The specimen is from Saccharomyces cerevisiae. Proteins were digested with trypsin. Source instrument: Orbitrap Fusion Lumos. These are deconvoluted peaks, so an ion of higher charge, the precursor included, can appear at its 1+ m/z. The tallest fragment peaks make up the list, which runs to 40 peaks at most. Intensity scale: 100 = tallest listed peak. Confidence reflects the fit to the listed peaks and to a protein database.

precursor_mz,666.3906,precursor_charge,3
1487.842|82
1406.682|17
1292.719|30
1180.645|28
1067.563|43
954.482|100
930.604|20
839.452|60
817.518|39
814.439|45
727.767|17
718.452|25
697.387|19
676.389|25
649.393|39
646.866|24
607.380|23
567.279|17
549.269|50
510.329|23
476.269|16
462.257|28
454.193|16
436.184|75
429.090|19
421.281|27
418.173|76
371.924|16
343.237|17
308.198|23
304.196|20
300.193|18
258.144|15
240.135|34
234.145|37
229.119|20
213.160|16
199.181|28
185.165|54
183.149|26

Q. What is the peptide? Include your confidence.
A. LVSPLPPIILDYTIDLSK (99%)

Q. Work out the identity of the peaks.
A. 954.482: y8 | 1487.842: y13 | 839.452: y7 | 185.165: a2 | 1067.563: y9 | 649.393: internal-PPIILD | 817.518: b8 | 234.145: y2 | 1180.645: y10 | 462.257: y4 | 421.281: internal-LPPI | 676.389: y6 | 510.329: b5 | 308.198: internal-PLP | 607.380: b6 | 930.604: b9 | 229.119: internal-LD | 300.193: b3 | 213.160: b2

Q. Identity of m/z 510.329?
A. For m/z 510.329, the assignment is b5: the first 5 residues (LVSPL), charge 1+.

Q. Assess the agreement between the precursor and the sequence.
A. Referenced to the computed m/z of 666.3905, the error is +0.2 ppm.

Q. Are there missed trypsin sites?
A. Zero.

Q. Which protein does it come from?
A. Chromatin structure-remodeling complex protein RSC6 (RSC6, P25632), residues 342 to 359.